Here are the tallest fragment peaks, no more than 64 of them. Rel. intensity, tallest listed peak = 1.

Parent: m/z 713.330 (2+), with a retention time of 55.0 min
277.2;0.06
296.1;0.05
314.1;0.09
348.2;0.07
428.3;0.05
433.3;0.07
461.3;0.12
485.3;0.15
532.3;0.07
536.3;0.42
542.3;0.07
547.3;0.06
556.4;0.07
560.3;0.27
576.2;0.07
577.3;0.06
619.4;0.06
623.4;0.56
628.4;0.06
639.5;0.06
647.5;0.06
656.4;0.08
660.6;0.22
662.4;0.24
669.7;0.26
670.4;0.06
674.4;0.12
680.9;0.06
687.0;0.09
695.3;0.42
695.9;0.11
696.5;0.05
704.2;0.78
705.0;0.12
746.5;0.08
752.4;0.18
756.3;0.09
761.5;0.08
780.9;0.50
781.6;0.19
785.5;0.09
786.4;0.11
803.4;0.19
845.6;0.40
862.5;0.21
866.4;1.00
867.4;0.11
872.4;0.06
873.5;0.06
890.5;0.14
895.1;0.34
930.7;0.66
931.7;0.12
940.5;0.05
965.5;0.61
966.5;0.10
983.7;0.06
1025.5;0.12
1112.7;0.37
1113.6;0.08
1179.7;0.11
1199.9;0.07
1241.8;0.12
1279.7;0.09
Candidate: SPEFVNESPYEK [99%]
Chemical formula: C64H92N14O23
Monoisotopic mass: 1424.6460 Da
Cleavages seen: 8 of 11
Source protein: Glycine cleavage system H protein (gcvH, O32174)
Taxon: Bacillus subtilis
Measured neutral mass: 1424.645 Da
Cleavage: one end was not made by the enzyme
Residues the ladder does not order: S1-P2, P9-E11
Peak annotations: 296.1 b3-H2O; 314.1 b3; 433.3 a4; 461.3 b4; 532.3 a5; 536.3 y4; 542.3 b5-H2O; 560.3 b5; 623.4 y5; 656.4 b6-H2O; 674.4 b6; 704.2 precursor-H2O 2+; 752.4 y6; 785.5 b7-H2O; 786.4 b7-NH3; 803.4 b7; 866.4 y7; 867.4 y7 M+1; 872.4 b8-H2O; 873.5 b8-NH3; 890.5 b8; 965.5 y8; 966.5 y8 M+1; 1112.7 y9; 1113.6 y9 M+1; 1241.8 y10; 1279.7 b11

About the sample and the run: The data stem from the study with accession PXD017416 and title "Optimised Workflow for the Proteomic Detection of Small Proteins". The biological source of the sample is Bacillus subtilis subsp. subtilis str. 168. The sample: strain: 168 trp+; material: cells; extract: trypsin digest; method: LTQ Orbitrap Elite, CID. The sample was digested using trypsin. The experiment used CID for fragmentation. Low-resolution MS/MS; allow 0.5 m/z on fragment masses.